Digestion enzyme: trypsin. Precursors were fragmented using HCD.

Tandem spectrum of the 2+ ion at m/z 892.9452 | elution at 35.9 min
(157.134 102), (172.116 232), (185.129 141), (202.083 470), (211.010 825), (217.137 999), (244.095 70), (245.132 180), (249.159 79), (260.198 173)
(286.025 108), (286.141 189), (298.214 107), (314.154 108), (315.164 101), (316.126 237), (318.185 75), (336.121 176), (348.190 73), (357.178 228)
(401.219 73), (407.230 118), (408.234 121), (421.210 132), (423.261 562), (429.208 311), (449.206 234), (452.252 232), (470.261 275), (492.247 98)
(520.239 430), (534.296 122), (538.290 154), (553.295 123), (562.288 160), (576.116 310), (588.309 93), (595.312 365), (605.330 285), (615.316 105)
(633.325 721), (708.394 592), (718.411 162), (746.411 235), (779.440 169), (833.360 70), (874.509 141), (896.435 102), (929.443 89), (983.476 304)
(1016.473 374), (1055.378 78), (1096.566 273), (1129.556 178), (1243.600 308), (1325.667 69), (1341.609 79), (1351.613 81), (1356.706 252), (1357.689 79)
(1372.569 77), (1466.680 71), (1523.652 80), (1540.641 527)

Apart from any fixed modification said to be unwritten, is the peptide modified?
No modifications to list.

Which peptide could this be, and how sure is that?
NSNLINLSFNDSFATK
Confidence: very high

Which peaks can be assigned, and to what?
202.083  b2
1016.473  y9
429.208  b4
1243.600  y11
1356.706  y12
316.126  b3
1129.556  y10
553.295  y5
929.443  y8
401.219  a4
1466.680  b13